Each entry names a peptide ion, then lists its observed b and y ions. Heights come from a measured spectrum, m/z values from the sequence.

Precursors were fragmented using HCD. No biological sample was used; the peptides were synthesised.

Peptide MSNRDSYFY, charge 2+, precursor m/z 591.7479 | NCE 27
182.081 = 42.0 (y1)
219.080 = 2.0 (b2)
329.150 = 38.0 (y2)
427.677 = 2.0 (b7^2)
489.224 = 3.0 (b4)
492.213 = 2.0 (y3)
501.211 = 1.0 (b8^2)
604.251 = 3.0 (b5)
691.283 = 12.0 (b6)
850.373 = 1.0 (y6)
854.346 = 100.0 (b7)
964.416 = 6.0 (y7)
1001.415 = 57.0 (b8)
1051.448 = 14.0 (y8)

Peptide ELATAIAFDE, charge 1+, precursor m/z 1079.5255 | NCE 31
243.134 = 30.6 (b2)
263.087 = 28.6 (y2)
314.171 = 61.2 (b3)
410.156 = 20.4 (y3)
415.219 = 34.7 (b4)
481.193 = 12.2 (y4)
486.256 = 100.0 (b5)
594.277 = 12.2 (y5)
599.340 = 32.6 (b6)
670.377 = 18.4 (b7)

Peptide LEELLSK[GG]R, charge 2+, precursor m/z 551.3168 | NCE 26
175.119 = 7.0 (y1)
243.134 = 77.0 (b2)
309.190 = 2.0 (y4^2)
365.732 = 2.0 (y5^2)
372.177 = 50.0 (b3)
417.257 = 11.0 (y2)
430.253 = 12.0 (y6^2)
485.261 = 27.0 (b4)
494.775 = 13.0 (y7^2)
504.289 = 75.0 (y3)
598.345 = 9.0 (b5)
617.373 = 77.0 (y4)
685.377 = 1.0 (b6)
730.457 = 44.0 (y5)
859.500 = 100.0 (y6)
927.515 = 2.0 (b7)
988.542 = 14.0 (y7)

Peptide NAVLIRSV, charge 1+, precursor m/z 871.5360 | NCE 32
186.087 = 28.0 (b2)
285.156 = 100.0 (b3)
361.219 = 9.0 (y3)
398.240 = 64.0 (b4)
474.303 = 6.0 (y4)
511.324 = 10.0 (b5)
587.388 = 6.0 (y5)
667.425 = 38.0 (b6)
686.456 = 3.0 (y6)
754.457 = 13.0 (b7)

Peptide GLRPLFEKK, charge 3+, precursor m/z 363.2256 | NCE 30
147.113 = 35.0 (y1)
164.111 = 13.0 (b3^2)
171.113 = 10.0 (b2)
275.208 = 41.0 (y2)
276.163 = 16.0 (y4^2)
327.214 = 100.0 (b3)
381.231 = 4.0 (y6^2)
404.250 = 25.0 (y3)
424.267 = 13.0 (b4)
459.282 = 33.0 (y7^2)
515.824 = 11.0 (y8^2)
537.351 = 75.0 (b5)
551.319 = 50.0 (y4)
664.403 = 9.0 (y5)
684.419 = 7.0 (b6)
813.462 = 4.0 (b7)

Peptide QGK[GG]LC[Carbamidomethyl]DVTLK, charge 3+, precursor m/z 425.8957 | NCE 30
147.113 = 78.0 (y1)
186.087 = 5.0 (b2)
230.660 = 2.0 (y4^2)
260.197 = 48.0 (y2)
271.158 = 3.0 (b4^2)
361.245 = 89.0 (y3)
368.189 = 15.0 (y6^2)
424.731 = 3.0 (y7^2)
428.225 = 6.0 (b3)
460.313 = 58.0 (y4)
541.309 = 8.0 (b4)
545.800 = 4.0 (y8^2)
575.340 = 100.0 (y5)
735.371 = 79.0 (y6)
848.455 = 24.0 (y7)

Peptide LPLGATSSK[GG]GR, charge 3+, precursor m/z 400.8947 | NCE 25
175.119 = 8.0 (y1)
211.144 = 37.0 (b2)
232.140 = 43.0 (y2)
237.643 = 8.0 (y3^2)
281.159 = 13.0 (y4^2)
324.675 = 15.0 (y5^2)
375.199 = 11.0 (y6^2)
410.717 = 7.0 (y7^2)
439.228 = 13.0 (y8^2)
452.287 = 15.0 (b5)
474.278 = 35.0 (y3)
495.770 = 24.0 (y9^2)
544.296 = 100.0 (y10^2)
553.334 = 9.0 (b6)
561.310 = 49.0 (y4)
648.342 = 40.0 (y5)
727.398 = 5.0 (b8)
749.390 = 22.0 (y6)
820.427 = 13.0 (y7)
877.449 = 42.0 (y8)
990.533 = 8.0 (y9)

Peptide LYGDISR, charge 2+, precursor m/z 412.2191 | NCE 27
175.119 = 3.0 (y1)
262.151 = 2.0 (y2)
277.155 = 7.0 (b2)
355.677 = 2.0 (y6^2)
375.235 = 18.0 (y3)
490.262 = 4.0 (y4)
547.283 = 100.0 (y5)
710.347 = 42.0 (y6)

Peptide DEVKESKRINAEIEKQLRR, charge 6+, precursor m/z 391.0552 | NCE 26
175.119 = 22.0 (y1)
234.157 = 5.0 (y5^3)
245.077 = 33.0 (b2)
286.685 = 14.0 (y4^2)
314.866 = 32.0 (y7^3)
350.732 = 59.0 (y5^2)
381.560 = 8.0 (y9^3)
415.254 = 100.0 (y6^2)
457.269 = 6.0 (y11^3)
467.244 = 7.0 (b12^3)
471.796 = 76.0 (y7^2)
509.302 = 11.0 (y12^3)
536.317 = 16.0 (y8^2)
581.011 = 11.0 (y14^3)
601.283 = 9.0 (b5)
624.025 = 13.0 (y15^3)
635.841 = 6.0 (b11^2)
700.362 = 8.0 (b12^2)

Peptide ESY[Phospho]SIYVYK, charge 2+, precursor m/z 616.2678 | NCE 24
147.113 = 20.0 (y1)
217.082 = 4.0 (b2)
310.176 = 100.0 (y2)
409.245 = 57.0 (y3)
460.112 = 1.0 (b3)
508.230 = 3.0 (y7^2)
547.144 = 1.0 (b4)
551.746 = 16.0 (y8^2)
572.308 = 87.0 (y4)
685.392 = 16.0 (y5)
772.424 = 27.0 (y6)
823.291 = 2.0 (b6)
922.359 = 1.0 (b7)
1015.454 = 17.0 (y7)
1102.486 = 3.0 (y8)

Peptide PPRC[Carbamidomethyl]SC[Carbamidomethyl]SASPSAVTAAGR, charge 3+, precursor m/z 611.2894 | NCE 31
175.119 = 3.0 (y1)
232.140 = 3.0 (y2)
256.126 = 7.0 (b4^2)
303.178 = 6.0 (y3)
351.214 = 3.0 (b3)
374.215 = 16.0 (y4)
379.657 = 7.0 (b6^2)
415.230 = 61.0 (y9^2)
423.173 = 16.0 (b7^2)
458.692 = 33.0 (b8^2)
458.746 = 5.0 (y10^2)
475.262 = 56.0 (y5)
502.208 = 52.0 (b9^2)
550.734 = 9.0 (b10^2)
574.331 = 37.0 (y6)
594.250 = 15.0 (b11^2)
598.277 = 3.0 (b5)
629.769 = 13.0 (b12^2)
645.368 = 35.0 (y7)
679.303 = 7.0 (b13^2)
732.400 = 45.0 (y8)
829.453 = 100.0 (y9)
845.339 = 5.0 (b7)
867.904 = 21.0 (y17^2)
916.376 = 12.0 (b8)
916.485 = 14.0 (y10)
987.522 = 4.0 (y11)
1003.408 = 30.0 (b9)
1074.554 = 2.0 (y12)
1258.530 = 2.0 (b12)

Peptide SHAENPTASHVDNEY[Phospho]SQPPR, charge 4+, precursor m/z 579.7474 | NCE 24
175.119 = 3.0 (y1)
185.116 = 29.0 (y3^2)
225.098 = 11.0 (b2)
272.172 = 3.0 (y2)
318.640 = 2.0 (b6^2)
369.164 = 8.0 (b7^2)
369.224 = 100.0 (y3)
478.697 = 3.0 (y7^2)
497.283 = 9.0 (y4)
539.221 = 16.0 (b5)
578.225 = 8.0 (b15^3)
584.315 = 29.0 (y5)
593.256 = 12.0 (y15^3)
607.235 = 4.0 (b16^3)
680.797 = 16.0 (b13^2)
737.321 = 4.0 (b7)
745.319 = 98.0 (b14^2)
754.812 = 3.0 (y12^2)
790.331 = 30.0 (y13^2)
827.345 = 11.0 (y6)
840.854 = 4.0 (y14^2)
866.834 = 36.0 (b15^2)
910.350 = 10.0 (b16^2)
974.379 = 8.0 (b17^2)